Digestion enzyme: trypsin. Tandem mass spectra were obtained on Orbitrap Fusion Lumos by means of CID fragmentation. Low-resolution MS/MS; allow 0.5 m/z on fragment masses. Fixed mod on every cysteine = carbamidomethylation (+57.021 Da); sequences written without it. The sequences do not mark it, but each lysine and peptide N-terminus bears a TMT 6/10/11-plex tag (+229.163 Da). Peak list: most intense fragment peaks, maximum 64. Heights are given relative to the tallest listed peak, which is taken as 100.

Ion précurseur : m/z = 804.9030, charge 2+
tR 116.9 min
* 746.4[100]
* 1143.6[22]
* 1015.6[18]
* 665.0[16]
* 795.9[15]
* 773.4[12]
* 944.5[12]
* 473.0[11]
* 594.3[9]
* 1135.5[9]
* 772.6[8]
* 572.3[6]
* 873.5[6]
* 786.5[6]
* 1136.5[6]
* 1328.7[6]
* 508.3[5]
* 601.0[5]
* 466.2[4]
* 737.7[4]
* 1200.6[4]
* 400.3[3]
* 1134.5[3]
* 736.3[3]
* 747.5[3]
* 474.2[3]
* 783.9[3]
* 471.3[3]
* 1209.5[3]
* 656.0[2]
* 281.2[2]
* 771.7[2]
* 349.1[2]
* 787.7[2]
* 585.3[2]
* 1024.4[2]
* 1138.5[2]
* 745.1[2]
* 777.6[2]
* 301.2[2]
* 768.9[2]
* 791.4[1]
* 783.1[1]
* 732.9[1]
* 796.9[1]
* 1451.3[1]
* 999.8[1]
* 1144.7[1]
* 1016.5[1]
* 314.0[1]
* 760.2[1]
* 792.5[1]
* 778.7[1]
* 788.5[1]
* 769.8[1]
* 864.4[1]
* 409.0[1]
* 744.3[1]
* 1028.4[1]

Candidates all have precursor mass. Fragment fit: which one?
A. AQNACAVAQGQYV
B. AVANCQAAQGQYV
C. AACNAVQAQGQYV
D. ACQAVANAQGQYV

Choose B, AVANCQAAQGQYV.

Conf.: high, 99%
Labelled peaks: [(281.2, "y2"), (466.2, "y4"), (594.3, "y5"), (736.3, "y7"), (1209.5, "y11"), (400.3, "b2"), (471.3, "b3"), (873.5, "b6"), (944.5, "b7"), (1015.6, "b8"), (1143.6, "b9"), (1200.6, "b10"), (1328.7, "b11"), (795.9, "precursor-H2O 2+"), (1016.5, "b8 iso1"), (1144.7, "b9 iso1")]